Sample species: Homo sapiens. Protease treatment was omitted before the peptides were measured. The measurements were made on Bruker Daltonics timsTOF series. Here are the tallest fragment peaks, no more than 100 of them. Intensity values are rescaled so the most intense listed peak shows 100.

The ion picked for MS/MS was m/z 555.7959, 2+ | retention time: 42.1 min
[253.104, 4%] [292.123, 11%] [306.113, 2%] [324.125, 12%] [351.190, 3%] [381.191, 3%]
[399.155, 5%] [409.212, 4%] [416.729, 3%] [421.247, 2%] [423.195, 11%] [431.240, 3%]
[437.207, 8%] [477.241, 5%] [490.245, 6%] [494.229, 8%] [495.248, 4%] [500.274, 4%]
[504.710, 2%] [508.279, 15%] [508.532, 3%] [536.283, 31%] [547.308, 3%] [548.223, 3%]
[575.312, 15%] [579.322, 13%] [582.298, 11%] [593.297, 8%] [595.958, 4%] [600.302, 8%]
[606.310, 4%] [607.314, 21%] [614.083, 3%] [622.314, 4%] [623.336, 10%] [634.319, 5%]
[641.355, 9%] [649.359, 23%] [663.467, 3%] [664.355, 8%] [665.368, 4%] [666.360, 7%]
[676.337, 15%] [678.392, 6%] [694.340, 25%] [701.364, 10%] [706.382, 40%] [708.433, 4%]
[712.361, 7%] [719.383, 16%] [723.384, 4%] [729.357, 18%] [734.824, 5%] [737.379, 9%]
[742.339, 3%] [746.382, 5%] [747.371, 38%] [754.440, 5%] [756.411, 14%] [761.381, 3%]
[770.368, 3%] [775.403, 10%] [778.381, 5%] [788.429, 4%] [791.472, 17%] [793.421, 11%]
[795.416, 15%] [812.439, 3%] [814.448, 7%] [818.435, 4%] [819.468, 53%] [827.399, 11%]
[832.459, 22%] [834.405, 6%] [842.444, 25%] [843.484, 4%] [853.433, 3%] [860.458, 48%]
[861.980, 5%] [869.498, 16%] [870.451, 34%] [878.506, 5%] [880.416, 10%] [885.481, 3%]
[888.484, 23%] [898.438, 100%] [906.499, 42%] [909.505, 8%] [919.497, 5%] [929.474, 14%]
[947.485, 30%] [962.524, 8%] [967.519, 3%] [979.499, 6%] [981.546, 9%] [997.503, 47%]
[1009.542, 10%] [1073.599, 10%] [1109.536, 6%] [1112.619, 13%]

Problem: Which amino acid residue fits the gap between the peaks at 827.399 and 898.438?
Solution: gap=71.039; residue=alanine (A); residue mass=71.037

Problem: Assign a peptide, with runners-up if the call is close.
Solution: IVADHLGLSW
ID confidence: 0.99

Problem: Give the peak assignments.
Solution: 898.438 -> y8, 819.468 -> b8, 997.503 -> y9, 906.499 -> b9, 706.382 -> b7, 536.283 -> b5, 888.484 -> b9-H2O, 649.359 -> b6, 791.472 -> a8, 575.312 -> y5, 508.279 -> a5, 324.125 -> internal ADH, 827.399 -> y7, 423.195 -> internal VADH, 292.123 -> y2, 880.416 -> y8-H2O, 437.207 -> internal ADHL, 712.361 -> y6, 490.245 -> y9-H2O 2+, 678.392 -> a7, 979.499 -> y9-H2O, 878.506 -> a9, 421.247 -> internal HLGL
Likely interfering peptide: ELIERIPEL [z=2] - 641.355 -> b5, 754.440 -> b6, 756.411 -> y6, 869.498 -> y7